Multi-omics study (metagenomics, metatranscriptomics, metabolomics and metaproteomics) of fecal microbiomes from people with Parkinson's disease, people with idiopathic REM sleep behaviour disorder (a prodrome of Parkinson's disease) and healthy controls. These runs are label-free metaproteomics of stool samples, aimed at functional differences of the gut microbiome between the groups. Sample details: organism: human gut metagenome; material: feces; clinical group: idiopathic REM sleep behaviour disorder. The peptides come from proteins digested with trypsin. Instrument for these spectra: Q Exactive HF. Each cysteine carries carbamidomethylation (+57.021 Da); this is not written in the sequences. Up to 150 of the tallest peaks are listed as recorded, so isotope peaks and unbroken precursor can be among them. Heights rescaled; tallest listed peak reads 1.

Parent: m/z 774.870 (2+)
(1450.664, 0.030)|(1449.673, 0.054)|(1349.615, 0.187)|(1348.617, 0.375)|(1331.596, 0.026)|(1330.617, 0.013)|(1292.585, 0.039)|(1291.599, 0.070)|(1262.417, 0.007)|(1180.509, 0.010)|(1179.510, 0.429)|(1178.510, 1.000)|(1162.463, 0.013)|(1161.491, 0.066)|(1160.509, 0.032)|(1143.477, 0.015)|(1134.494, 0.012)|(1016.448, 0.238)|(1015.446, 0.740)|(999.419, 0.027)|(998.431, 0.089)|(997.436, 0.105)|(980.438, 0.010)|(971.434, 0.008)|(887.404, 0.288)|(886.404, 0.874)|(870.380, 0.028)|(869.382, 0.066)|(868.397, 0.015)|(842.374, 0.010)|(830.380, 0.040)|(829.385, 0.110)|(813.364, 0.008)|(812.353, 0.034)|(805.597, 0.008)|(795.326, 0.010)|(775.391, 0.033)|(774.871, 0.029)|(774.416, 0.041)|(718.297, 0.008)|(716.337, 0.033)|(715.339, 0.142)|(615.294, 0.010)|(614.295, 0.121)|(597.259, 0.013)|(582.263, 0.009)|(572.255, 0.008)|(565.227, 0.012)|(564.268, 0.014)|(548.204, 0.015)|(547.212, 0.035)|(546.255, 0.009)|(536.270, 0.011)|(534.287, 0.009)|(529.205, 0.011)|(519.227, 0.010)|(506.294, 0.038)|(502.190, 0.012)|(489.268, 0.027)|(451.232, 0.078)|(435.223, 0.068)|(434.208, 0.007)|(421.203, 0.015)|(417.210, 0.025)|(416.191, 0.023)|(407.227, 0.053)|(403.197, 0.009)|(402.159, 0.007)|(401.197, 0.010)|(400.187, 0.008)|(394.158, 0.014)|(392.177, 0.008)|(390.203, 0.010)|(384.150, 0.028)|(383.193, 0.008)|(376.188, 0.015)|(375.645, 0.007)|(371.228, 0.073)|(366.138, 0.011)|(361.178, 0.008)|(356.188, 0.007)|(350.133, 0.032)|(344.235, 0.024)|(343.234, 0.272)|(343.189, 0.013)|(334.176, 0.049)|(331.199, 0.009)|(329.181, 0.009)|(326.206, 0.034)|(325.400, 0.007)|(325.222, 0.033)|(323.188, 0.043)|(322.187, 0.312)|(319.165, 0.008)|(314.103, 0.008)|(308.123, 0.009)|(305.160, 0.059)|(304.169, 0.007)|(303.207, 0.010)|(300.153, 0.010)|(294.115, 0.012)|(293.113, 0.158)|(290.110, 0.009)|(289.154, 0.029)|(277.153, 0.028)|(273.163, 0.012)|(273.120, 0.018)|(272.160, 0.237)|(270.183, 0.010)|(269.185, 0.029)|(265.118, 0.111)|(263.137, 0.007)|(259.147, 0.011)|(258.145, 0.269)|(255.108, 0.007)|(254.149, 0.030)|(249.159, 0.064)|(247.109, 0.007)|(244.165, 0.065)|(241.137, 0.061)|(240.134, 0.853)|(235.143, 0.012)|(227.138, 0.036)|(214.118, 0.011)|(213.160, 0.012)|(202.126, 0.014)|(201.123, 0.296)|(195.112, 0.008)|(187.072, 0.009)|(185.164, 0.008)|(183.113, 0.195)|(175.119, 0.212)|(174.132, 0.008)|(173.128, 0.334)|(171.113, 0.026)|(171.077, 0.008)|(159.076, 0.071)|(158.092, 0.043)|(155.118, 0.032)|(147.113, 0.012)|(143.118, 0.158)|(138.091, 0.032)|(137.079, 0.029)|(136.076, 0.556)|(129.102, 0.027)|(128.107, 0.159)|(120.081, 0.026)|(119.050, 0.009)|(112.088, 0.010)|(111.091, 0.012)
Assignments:
y1 175.119
y2 322.187
y3 451.232
y4 614.295
y5 715.339
y6 829.385
y7 886.404
y8 1015.446
y9 1178.510
y10 1291.599
y11 1348.617
y12 1449.673
b2 201.123
b3 258.145
b4 371.228
b5 534.287
y1-NH3 158.092
y2-NH3 305.160
y3-NH3 434.208
y6-NH3 812.353
y7-H2O 868.397
y7-NH3 869.382
y8-H2O 997.436
y9-H2O 1160.509
y9-NH3 1161.491
y11-H2O 1330.617
y11-NH3 1331.596
b2-H2O 183.113
b3-H2O 240.134
a2 173.128
a4 343.234
a5 506.294
precursor++ 774.871
internal GL-CO 143.118
internal TG 159.076
internal GL 171.113
internal EG 187.072
internal TY-H2O 247.109
internal LY-CO 249.159
internal TGL-H2O 254.149
internal GNT-H2O 255.108
internal TY 265.118
internal TGL 272.160
internal GNT 273.120
internal LY 277.153
internal YE 293.113
internal GLY 334.176
internal YEG 350.133
internal TYE 394.158
internal EGNT 402.159
internal TGLY 435.223
immonium R-NH3 112.088
immonium F 120.081
immonium Y 136.076
immonium Y isotope 137.079
a2 isotope 174.132
b2 isotope 202.126
b3-H2O isotope 241.137
b3 isotope 259.147
internal TGL isotope 273.163
internal YE isotope 294.115
y2 isotope 323.188
a4 isotope 344.235
y4 isotope 615.294
y5 isotope 716.337
y7-NH3 isotope 870.380
y7 isotope 887.404
y8-H2O isotope 998.431
y8 isotope 1016.448
y9 isotope 1179.510
y9 2nd isotope 1180.509
y11 isotope 1349.615
Shortlist:
1. VTGLYEGNTYEFR (99%)
Modifications: none | Formula: C70H101N17O23 | Theoretical neutral mass: 1547.7256 Da | Share of listed intensity explained: 88% | Observed mass: 1547.725 Da | Stretches of unproven order: none